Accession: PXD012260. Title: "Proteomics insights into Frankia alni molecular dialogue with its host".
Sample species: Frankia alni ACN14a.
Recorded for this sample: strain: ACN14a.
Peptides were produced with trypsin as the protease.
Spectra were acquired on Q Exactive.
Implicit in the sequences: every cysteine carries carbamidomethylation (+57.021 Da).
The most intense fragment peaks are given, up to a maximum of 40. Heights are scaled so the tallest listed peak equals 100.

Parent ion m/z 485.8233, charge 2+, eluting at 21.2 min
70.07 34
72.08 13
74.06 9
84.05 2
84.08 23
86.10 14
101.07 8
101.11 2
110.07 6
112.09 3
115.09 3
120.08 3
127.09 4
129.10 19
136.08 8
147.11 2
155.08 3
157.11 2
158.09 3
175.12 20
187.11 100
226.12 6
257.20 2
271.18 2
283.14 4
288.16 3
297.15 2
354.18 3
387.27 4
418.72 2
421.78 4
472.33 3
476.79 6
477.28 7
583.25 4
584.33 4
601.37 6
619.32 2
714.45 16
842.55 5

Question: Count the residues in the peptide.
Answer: The peptide has 8 residues.

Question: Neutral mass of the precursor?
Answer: 969.632 Da. Working: subtract the proton mass 1.00728 from the m/z, then multiply by 2.

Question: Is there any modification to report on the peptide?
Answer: Modifications to report: none.

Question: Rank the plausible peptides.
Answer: KKLELALR
Confidence: very high, 99%

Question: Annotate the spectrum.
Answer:
| m/z | ion |
|---|---|
| 84.05 | imm. E-H2O |
| 84.08 | imm. K-NH3 |
| 86.10 | imm. L/I |
| 101.11 | a1 |
| 112.09 | imm. R-NH3 |
| 157.11 | y1-H2O |
| 158.09 | y1-NH3 |
| 175.12 | y1 |
| 257.20 | b2 |
| 271.18 | y2-NH3 |
| 421.78 | y7^2 |
| 472.33 | y4 |
| 601.37 | y5 |
| 714.45 | y6 |
| 842.55 | y7 |
Probable co-eluting peptide: GPQADNVTPA, charge 2, m/z 485.24; its peaks: b2 155.08, y2 187.11, b3 283.14, y3 288.16, b4 354.18, b6 583.25